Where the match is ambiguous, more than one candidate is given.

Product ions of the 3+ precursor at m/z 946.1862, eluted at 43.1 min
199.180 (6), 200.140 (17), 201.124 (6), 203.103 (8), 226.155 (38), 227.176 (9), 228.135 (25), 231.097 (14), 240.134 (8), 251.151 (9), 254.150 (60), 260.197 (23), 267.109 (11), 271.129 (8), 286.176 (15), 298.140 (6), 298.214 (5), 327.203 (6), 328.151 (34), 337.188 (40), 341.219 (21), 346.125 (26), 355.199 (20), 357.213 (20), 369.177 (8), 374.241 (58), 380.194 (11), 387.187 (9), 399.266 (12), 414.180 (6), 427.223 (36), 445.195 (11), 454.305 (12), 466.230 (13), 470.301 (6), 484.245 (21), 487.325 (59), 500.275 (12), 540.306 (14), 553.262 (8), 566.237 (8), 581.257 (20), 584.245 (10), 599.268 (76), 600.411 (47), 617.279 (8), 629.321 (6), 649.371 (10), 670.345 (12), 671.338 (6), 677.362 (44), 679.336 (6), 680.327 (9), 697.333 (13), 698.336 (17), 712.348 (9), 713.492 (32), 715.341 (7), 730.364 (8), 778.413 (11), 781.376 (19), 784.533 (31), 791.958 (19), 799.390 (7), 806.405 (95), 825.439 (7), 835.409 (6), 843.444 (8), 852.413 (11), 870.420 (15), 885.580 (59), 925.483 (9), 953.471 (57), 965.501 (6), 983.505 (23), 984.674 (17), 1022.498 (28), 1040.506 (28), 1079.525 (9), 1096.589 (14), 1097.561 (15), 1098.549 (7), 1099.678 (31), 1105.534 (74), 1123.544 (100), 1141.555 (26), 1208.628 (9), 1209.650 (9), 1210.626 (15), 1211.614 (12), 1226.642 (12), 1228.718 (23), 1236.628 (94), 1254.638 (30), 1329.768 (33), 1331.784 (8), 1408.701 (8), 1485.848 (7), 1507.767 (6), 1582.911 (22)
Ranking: {"(fo)-IEGVLHEFSTIPGVTEDVTAIILNIK": 0.90}
PTMs: formylation on the N-terminus | Monoisotopic mass: 2835.5270 Da | Backbone bonds with an ion: 21 of 25 | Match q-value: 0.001 | Taxon: Nitrospira moscoviensis | Precursor neutral mass: 2835.537 Da | Residues the ladder does not order: I1-E2, G13-V14, D17-V18, I25-K26
Explained peaks:
199.180,internal II-CO
200.140,internal LN-CO
201.124,internal VT
203.103,internal TE-CO
227.176,internal II
228.135,internal LN
231.097,internal TE
251.151,internal LH
254.150,internal PGV
260.197,y2
267.109,internal HE
271.129,b2
286.176,internal TAI
298.214,internal AII
328.151,b3
341.219,internal ILN
346.125,internal TED
355.199,internal PGVT
357.213,y3-NH3
374.241,y3
380.194,internal LHE
387.187,internal GVTE
414.180,internal HEF
427.223,b4
445.195,internal VTED
454.305,internal IILN
470.301,y4-NH3
484.245,internal PGVTE
487.325,y4
540.306,b5
599.268,internal PGVTED
600.411,y5
649.371,a6
677.362,b6
713.492,y6
778.413,a7
784.533,y7
791.958,y15++
806.405,b7
885.580,y8
925.483,a8
953.471,b8
1022.498,b9-H2O
1040.506,b9
1099.678,y10
1123.544,b10-H2O
1141.555,b10
1226.642,a11
1228.718,y11
1236.628,b11-H2O
1254.638,b11
1329.768,y12
1485.848,y14
1582.911,y15

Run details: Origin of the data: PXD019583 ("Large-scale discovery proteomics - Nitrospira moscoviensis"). The sample is from Nitrospira moscoviensis. Experimental condition: strain: M-1; genome: NZ_CP011801.1; material: cells; medium: NOB mineral salts medium with nitrite; setting: membrane bioreactor, steady state; extract: membrane protein fraction (DDM solubilised). Proteins were cut into peptides with trypsin. Recorded on Q Exactive.